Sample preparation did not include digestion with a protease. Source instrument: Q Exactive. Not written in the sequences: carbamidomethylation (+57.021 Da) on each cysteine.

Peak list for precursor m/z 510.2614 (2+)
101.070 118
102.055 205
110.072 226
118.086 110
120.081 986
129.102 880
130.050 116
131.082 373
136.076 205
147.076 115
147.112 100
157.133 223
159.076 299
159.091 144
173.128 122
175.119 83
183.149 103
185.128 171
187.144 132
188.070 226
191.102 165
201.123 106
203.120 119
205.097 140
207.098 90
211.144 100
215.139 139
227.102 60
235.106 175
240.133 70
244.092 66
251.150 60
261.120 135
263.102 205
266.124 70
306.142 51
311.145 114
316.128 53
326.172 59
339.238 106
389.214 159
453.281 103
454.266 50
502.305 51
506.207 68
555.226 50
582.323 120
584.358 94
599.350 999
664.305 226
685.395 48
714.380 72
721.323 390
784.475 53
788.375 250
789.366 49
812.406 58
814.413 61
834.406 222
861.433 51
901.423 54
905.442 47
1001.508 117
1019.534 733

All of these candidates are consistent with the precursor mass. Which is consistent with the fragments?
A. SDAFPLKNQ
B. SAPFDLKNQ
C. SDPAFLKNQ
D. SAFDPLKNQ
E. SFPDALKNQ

Which one? D, SAFDPLKNQ.

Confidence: confident, 99%
Assigned peaks:
  101.070 immonium Q
  120.081 immonium F
  130.050 y1-NH3
  131.082 a2
  147.076 y1
  159.076 b2
  244.092 y2-NH3
  261.120 y2
  306.142 b3
  326.172 int(DPL)
  339.238 int(PLK)
  389.214 y3
  453.281 int(PLKN)
  454.266 int(DPLK)
  502.305 y4
  582.323 y5-NH3
  599.350 y5
  714.380 y6
  861.433 y7